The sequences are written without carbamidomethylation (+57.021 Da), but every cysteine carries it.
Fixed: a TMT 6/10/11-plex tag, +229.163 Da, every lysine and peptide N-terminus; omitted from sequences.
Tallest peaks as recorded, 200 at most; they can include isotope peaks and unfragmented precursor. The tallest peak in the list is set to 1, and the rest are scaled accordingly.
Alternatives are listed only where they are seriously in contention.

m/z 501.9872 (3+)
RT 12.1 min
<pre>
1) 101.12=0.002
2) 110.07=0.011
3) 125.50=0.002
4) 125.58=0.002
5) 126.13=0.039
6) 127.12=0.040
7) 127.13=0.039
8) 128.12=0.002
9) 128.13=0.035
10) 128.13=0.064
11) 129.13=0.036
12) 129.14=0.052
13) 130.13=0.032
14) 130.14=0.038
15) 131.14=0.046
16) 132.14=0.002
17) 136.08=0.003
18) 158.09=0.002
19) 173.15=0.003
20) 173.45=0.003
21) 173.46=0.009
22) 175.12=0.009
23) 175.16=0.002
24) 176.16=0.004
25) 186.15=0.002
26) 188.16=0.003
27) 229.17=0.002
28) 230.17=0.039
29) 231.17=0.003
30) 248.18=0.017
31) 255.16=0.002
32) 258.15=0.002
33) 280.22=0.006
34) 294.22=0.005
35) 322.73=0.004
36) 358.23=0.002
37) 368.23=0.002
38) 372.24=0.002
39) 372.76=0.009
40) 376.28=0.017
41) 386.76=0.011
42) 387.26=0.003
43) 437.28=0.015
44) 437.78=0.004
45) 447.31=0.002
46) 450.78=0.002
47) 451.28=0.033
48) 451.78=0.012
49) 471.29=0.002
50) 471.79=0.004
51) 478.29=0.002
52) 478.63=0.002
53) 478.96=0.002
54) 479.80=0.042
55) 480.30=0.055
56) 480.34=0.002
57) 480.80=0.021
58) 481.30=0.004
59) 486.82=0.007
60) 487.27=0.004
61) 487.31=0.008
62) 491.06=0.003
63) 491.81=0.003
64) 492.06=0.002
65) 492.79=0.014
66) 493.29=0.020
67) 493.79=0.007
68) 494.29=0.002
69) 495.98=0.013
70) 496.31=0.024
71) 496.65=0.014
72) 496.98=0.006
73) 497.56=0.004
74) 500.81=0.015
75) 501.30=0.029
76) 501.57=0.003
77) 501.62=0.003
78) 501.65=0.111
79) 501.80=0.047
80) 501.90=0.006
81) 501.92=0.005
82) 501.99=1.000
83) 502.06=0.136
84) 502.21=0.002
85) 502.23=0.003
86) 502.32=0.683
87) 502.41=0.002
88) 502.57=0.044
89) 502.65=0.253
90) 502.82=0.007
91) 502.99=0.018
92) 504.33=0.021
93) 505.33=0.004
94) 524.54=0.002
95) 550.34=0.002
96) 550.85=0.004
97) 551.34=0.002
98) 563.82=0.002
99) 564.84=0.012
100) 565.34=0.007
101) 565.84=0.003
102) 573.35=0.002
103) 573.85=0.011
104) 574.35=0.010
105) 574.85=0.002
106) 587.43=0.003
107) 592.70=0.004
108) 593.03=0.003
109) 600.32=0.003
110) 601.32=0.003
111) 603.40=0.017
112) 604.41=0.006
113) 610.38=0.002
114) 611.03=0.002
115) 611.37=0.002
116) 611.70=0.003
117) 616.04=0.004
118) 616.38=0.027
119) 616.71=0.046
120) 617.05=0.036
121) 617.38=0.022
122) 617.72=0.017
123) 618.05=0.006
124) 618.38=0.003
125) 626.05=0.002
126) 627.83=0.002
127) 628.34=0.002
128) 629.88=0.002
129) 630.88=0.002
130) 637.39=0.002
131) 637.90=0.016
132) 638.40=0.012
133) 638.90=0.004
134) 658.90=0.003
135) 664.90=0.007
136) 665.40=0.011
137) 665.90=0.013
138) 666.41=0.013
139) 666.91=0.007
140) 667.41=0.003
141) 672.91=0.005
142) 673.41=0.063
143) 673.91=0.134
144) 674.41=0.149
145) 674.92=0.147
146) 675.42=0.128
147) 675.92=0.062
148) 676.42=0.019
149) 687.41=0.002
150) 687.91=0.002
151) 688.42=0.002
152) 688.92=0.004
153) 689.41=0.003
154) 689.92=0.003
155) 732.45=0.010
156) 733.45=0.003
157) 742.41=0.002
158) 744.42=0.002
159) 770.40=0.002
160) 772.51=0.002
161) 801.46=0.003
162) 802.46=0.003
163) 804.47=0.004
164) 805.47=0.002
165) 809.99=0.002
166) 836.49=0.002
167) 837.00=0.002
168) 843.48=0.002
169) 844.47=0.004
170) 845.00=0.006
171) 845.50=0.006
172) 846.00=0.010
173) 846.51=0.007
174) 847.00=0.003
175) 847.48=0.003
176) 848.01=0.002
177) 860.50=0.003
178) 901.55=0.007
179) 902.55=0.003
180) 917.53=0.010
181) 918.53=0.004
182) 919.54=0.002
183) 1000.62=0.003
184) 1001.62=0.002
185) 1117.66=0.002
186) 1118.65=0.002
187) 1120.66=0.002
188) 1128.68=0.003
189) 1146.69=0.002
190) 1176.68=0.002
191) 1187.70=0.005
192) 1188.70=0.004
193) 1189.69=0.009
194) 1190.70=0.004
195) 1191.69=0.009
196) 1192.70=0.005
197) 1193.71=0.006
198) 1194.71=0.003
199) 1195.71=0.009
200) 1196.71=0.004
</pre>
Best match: KGQEVQK
Confidence: confident, 99%
PTMs: only the fixed ones; Monoisotopic mass: 1502.9389 Da; Share of listed intensity explained: 38%; Cleavages seen: 6 of 6; Protein's organism: Homo sapiens
Peak labels:
reporter 126.13
reporter 127.12
reporter 127.13
reporter 128.12
reporter 128.13
reporter 128.13
reporter 129.13
reporter 129.14
reporter 130.13
reporter 130.14
reporter 131.14
reporter isotope 132.14
intact tag 230.17
intact tag isotope 231.17
b1++ 294.22
b2++ 322.73
y1 376.28
b3++ 386.76
b3++ isotope 387.26
b4++ 451.28
b4++ isotope 451.78
b5-H2O++ 491.81
precursor-H2O+++ 495.98
precursor-NH3+++ 496.31
precursor-NH3+++ isotope 496.65
precursor-NH3+++ 2nd isotope 496.98
precursor+++ 501.99
y2 504.33
y2 isotope 505.33
b6++ 564.84
b6++ isotope 565.34
b6++ 2nd isotope 565.84
b1 587.43
y3 603.40
y3 isotope 604.41
y4 732.45
y4 isotope 733.45
b3 772.51
y5-NH3 843.48
y5 860.50
b4 901.55
b4 isotope 902.55
y6 917.53
y6 isotope 918.53
y6 2nd isotope 919.54
b5 1000.62
b5 isotope 1001.62
b6 1128.68

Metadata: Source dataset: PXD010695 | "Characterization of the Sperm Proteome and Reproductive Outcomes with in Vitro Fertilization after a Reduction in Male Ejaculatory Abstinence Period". Material from Homo sapiens was analysed. Sample conditions: material: sperm from semen; clinical group: normal. Proteins were cut into peptides with trypsin. The instrument was Orbitrap Fusion, and the fragmentation method was HCD.